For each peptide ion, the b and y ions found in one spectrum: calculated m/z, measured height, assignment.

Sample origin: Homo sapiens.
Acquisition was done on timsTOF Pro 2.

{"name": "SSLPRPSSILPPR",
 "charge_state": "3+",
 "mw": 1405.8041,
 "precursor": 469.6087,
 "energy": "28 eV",
 "mz": [272.172,288.155,298.200,363.201,369.224,482.309,511.809,541.309,560.335,568.327,595.393,616.877,638.362,660.393,682.425,725.394,769.457,812.426,866.509,925.510],
 "h": [19,23,9,15,30,27,31,18,100,18,18,31,19,18,20,17,4,13,25,16],
 "ion": ["y2","b3","y5²⁺","b7²⁺","y3","y4","y9²⁺","b5","y10²⁺","b11²⁺","y5","y11²⁺","b6","y12²⁺","y6","b7","y7","b8","y8","b9"]}

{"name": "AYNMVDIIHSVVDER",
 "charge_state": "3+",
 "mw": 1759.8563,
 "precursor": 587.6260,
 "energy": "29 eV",
 "mz": [235.108,304.162,349.151,419.188,421.212,480.191,518.257,534.296,572.776,591.809,617.325,641.344,694.286,704.357,706.864,763.885,807.371,841.416,845.417,954.500,1182.611,1281.680],
 "h": [71,91,51,42,40,25,18,60,52,59,17,69,40,62,100,57,35,46,47,53,20,23],
 "ion": ["b2","y2","b3","y3","y7²⁺","b4","y4","y9²⁺","b10²⁺","y10²⁺","y5","y11²⁺","b6","y6","y12²⁺","y13²⁺","b7","y7","y14²⁺","y8","y10","y11"]}

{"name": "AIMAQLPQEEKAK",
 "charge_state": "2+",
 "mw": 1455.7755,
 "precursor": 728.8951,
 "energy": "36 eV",
 "mz": [316.169,387.206,475.287,515.265,604.330,628.349,725.401,829.441,853.460,942.525,982.503,1070.584,1111.545,1141.621,1272.662],
 "h": [11,34,21,30,23,11,12,100,22,21,22,28,19,17,8],
 "ion": ["b3","b4","y4","b5","y5","b6","b7","y7","b8","y8","b9","y9","b10","y10","y11"]}

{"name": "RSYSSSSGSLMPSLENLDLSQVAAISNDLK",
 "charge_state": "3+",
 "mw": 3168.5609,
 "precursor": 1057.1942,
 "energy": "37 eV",
 "mz": [260.197,375.224,450.196,489.267,576.299,664.301,689.383,755.332,760.420,831.457,898.928,899.385,930.525,1012.983,1014.036,1056.499,1058.584,1120.529,1143.510,1145.616,1170.063,1205.581,1241.100,1258.700,1297.642,1373.727,1486.811],
 "h": [28,33,35,30,64,32,21,38,40,34,32,34,34,34,21,48,100,65,25,8,44,44,18,44,8,28,24],
 "ion": ["y2","y3","b9²⁺","y4","y5","b13²⁺","y6","b7","y7","y8","b17²⁺","b9","y9","b19²⁺","y19²⁺","b20²⁺","y10","b21²⁺","b11","y11","b22²⁺","b23²⁺","b24²⁺","y12","b25²⁺","y13","y14"]}

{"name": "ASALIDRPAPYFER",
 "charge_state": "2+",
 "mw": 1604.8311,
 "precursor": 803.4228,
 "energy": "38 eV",
 "mz": [230.114,343.198,456.282,711.346,727.410,879.436,895.500,1035.537,1155.616,1431.727],
 "h": [65,47,34,31,22,100,20,36,13,59],
 "ion": ["b3","b4","b5","y5","b7","y7","b9","y8","b11","b13"]}

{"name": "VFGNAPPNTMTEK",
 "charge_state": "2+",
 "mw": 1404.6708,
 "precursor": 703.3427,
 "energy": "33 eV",
 "mz": [418.208,489.246,508.244,820.387,917.440,988.477,1159.541],
 "h": [68,67,36,58,100,57,40],
 "ion": ["b4","b5","y4","y7","y8","y9","y11"]}

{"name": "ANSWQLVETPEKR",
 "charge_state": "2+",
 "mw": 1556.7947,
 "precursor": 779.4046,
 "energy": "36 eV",
 "mz": [273.119,303.214,459.199,529.309,587.257,630.357,700.341,759.400,799.410,858.468,928.452,971.552,1029.500,1099.611,1255.595,1285.690],
 "h": [48,23,40,44,34,38,14,50,61,55,34,100,15,34,40,30],
 "ion": ["b3","y2","b4","y4","b5","y5","b6","y6","b7","y7","b8","y8","b9","y9","b11","y10"]}

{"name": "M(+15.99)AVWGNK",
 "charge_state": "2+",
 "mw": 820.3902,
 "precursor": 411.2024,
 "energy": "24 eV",
 "mz": [219.080,261.156,318.148,318.177,504.257,561.249,603.325,674.362],
 "h": [49,80,100,49,96,71,45,52],
 "ion": ["b2","y2","b3","y3","y4","b5","y5","y6"]}

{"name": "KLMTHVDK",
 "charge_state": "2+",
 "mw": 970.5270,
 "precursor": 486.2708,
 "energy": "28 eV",
 "mz": [242.186,262.140,361.208,373.227,474.274,498.267,599.315,611.333,710.402,730.355,825.429,843.439],
 "h": [13,11,10,13,13,6,9,6,8,35,100,10],
 "ion": ["b2","y2","y3","b3","b4","y4","y5","b5","b6","y6","b7","y7"]}

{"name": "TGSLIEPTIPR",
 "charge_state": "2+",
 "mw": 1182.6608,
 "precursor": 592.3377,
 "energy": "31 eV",
 "mz": [246.108,272.172,359.193,385.256,472.277,486.303,583.356,601.319,712.399,825.483,912.504,938.567,1025.599,1082.620],
 "h": [26,16,25,14,41,8,85,22,100,70,11,23,30,3],
 "ion": ["b3","y2","b4","y3","b5","y4","y5","b6","y6","y7","b9","y8","y9","y10"]}

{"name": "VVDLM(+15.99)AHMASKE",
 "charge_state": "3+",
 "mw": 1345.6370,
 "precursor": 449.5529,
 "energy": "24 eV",
 "mz": [363.187,574.757,624.292,773.361,920.396],
 "h": [100,94,61,52,46],
 "ion": ["y3","y10²⁺","y11²⁺","y7","y8"]}

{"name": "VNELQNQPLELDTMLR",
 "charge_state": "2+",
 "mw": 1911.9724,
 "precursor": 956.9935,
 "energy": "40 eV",
 "mz": [343.161,456.245,584.304,635.318,698.347,748.402,826.405,877.445,923.458,990.529,1036.542,1087.582,1165.585,1215.640,1278.669,1457.742],
 "h": [82,85,85,72,60,100,80,82,68,97,42,72,22,77,53,55],
 "ion": ["b3","b4","b5","y5","b6","y6","b7","y7","b8","y8","b9","y9","b10","y10","b11","y12"]}

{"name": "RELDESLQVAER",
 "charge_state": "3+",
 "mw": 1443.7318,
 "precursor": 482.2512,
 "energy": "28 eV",
 "mz": [286.151,304.162,358.208,375.199,399.235,422.214,474.267,514.262,571.296,602.326,643.305,715.410,730.337,802.442,843.421,971.479,1070.548],
 "h": [8,31,26,35,24,7,91,21,30,25,100,29,85,11,56,11,27],
 "ion": ["b2","y2","y6²⁺","y3","b3","b7²⁺","y4","b4","b10²⁺","y5","b5","y6","b6","y7","b7","b8","b9"]}